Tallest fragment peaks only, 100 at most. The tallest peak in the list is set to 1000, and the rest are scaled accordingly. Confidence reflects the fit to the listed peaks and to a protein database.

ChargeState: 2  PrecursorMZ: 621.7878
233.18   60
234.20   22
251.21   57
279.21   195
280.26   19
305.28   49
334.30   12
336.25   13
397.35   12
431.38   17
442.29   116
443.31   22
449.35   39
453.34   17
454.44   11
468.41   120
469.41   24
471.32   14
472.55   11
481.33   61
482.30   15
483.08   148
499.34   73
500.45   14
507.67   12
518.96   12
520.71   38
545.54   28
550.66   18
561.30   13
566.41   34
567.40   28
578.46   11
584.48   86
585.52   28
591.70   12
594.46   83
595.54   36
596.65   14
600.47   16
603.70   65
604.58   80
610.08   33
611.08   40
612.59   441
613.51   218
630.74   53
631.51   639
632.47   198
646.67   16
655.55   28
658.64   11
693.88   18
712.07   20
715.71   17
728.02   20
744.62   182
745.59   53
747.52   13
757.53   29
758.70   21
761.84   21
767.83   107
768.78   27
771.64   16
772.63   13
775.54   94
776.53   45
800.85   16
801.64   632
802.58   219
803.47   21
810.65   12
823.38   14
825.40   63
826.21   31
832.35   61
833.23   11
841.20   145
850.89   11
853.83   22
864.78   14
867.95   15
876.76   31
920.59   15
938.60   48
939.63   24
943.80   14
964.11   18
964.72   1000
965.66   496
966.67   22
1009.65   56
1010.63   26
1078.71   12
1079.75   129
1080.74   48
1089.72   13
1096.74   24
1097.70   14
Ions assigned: 305.28 = y3 +ASK; 468.41 = y4 +Y; 631.51 = y5 +Y; 744.62 = y6 +I; 801.64 = y7 +G; 964.72 = y8 +Y; 483.08 = y8(2+); 1079.75 = y9 +D; 279.21 = b2 +YD; 442.29 = b3 +Y; 499.34 = b4 +G; 775.54 = b6 +IY; 938.60 = b7 +Y; 1009.65 = b8 +A; 1096.74 = b9 +S; 481.33 = b4-H2O; 594.46 = b5-H2O; 757.53 = b6-H2O; 251.21 = a2; 584.48 = a5; 443.31 = b3 iso1; 469.41 = y4 iso1; 482.30 = b4-H2O iso1; 500.45 = b4 iso1; 595.54 = b5-H2O iso1; 632.47 = y5 iso1; 745.59 = y6 iso1; 776.53 = b6 iso1; 802.58 = y7 iso1; 939.63 = b7 iso1; 965.66 = y8 iso1; 1010.63 = b8 iso1; 1080.74 = y9 iso1; 1097.70 = b9 iso1
Proposed peptide: YDYGIYYASK
Confidence in the match: 0.99
Modifications: none | Chemical formula: C60H79N11O18 | Calculated mass: 1241.5605 Da | Backbone bonds with an ion: 9 of 9 | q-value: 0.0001

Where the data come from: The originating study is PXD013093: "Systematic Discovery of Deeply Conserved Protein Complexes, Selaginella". The sample material stems from Selaginella moellendorffii. Peptides were generated by digestion with trypsin. These spectra were measured on Orbitrap Fusion Lumos. Expect fragment mass errors of up to 0.5 m/z.